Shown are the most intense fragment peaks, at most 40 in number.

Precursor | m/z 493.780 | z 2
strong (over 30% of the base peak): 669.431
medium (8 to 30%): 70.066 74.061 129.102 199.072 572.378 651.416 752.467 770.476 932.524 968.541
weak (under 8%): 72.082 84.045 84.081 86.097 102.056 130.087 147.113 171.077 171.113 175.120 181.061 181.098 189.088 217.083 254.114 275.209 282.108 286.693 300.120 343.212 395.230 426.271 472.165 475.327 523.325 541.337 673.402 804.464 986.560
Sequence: ESTPPSIKK
Confidence in the match: confident, 99%
Lower-ranked matches: none
Modifications: none
Monoisotopic mass: 985.5444 Da
Matched intensity: 78%
Bonds covered: 6 of 8
From protein: BAG family molecular chaperone regulator 4 (BAG4, O95429)
Protein positions: 374-382
Precursor neutral mass: 985.545 Da
Residues whose order the peaks leave open: E1-S2, S6-I7
Peak labels:
ion	m/z
imm P	70.066
imm T	74.061
imm E-H2O	84.045
imm K-NH3	84.081
imm L/I	86.097
a1	102.056
y1-H2O	129.102
y1-NH3	130.087
y1	147.113
a2	189.088
b2-H2O	199.072
b2	217.083
y2	275.209
y5^2+	286.693
b3-H2O	300.120
internal PPSI	395.230
internal PSIK	426.271
y4	475.327
internal PPSIK	523.325
y5	572.378
y6-H2O	651.416
y6	669.431
y7-H2O	752.467
y7	770.476
p	986.560

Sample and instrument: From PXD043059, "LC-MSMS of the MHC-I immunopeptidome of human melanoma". The sample analysed here came from Homo sapiens. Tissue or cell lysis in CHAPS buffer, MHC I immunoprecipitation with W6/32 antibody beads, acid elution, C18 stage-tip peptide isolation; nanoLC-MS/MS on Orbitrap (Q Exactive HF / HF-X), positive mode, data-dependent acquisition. The sample: extract: MHC class I immunoprecipitated peptides. No digest: the peptides were measured without adding a protease.